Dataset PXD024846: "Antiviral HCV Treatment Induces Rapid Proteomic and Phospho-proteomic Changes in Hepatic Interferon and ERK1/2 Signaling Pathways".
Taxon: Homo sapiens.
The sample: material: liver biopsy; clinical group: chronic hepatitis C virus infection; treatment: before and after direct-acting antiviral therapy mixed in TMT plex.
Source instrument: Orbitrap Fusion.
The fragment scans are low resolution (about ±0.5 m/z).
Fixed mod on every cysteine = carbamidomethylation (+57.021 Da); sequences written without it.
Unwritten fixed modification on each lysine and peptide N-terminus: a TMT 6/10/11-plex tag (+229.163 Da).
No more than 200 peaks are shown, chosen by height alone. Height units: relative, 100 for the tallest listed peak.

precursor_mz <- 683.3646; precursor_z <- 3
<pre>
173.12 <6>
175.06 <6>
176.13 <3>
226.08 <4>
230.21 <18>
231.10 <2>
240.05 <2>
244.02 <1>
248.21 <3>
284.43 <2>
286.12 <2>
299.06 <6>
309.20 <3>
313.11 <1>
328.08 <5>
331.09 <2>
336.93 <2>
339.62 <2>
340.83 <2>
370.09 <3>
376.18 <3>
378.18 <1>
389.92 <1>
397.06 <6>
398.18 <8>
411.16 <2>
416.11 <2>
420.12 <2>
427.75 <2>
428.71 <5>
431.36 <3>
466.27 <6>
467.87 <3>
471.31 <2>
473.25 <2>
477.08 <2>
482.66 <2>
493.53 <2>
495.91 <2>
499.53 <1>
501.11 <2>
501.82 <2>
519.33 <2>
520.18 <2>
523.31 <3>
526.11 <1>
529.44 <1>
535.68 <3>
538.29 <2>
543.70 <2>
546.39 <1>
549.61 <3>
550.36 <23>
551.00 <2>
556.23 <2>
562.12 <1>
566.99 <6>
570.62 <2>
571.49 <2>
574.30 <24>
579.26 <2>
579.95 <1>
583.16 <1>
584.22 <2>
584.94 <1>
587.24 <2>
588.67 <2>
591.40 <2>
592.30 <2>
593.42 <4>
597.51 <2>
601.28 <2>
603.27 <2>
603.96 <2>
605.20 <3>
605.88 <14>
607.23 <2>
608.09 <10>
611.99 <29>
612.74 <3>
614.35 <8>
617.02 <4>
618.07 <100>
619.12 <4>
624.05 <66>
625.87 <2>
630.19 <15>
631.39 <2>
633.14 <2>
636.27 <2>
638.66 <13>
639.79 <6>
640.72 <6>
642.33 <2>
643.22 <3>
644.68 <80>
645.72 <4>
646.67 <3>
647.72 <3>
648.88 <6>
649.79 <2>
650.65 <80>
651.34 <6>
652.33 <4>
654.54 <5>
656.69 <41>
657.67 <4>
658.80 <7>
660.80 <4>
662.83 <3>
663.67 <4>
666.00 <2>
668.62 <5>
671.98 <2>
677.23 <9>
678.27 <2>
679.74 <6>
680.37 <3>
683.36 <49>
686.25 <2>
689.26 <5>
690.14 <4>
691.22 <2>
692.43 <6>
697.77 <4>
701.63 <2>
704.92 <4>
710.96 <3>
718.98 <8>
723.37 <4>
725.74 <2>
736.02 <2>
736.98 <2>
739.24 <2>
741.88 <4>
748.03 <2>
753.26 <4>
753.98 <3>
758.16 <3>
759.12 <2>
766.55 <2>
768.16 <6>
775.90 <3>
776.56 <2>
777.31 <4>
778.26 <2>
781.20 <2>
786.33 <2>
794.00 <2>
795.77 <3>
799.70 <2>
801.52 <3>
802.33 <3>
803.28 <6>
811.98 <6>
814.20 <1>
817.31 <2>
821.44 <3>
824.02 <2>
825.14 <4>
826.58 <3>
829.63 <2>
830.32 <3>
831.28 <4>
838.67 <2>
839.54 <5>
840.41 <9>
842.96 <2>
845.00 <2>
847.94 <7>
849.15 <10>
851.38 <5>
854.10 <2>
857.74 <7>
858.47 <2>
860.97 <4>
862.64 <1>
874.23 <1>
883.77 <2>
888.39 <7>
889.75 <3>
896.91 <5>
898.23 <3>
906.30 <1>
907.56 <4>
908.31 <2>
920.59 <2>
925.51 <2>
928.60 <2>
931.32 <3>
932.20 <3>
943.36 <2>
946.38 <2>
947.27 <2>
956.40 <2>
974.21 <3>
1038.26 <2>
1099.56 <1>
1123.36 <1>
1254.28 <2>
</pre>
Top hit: S(+79.97)VASS(+79.97)QPAKPTK
Posterior probability: 0.80
Runners-up: S(+79.97)VAS(+79.97)SQPAKPTK 0.15
Too few site-determining ions to place the modification firmly.
Precursor neutral mass: 2047.072 Da
Matched peaks, assuming the first: y1 (376.18) | y3 (574.30) | y7(2+) (614.35) | b5 (821.44) | b2-H3PO4 (398.18) | b5-H3PO4 (723.37) | b6-H3PO4 (851.38) | y6(2+) or b8-H2O(2+) (550.36) | y7-NH3(2+) or y7-H2O(2+) (605.88) | parent-H3PO4(3+) (650.65)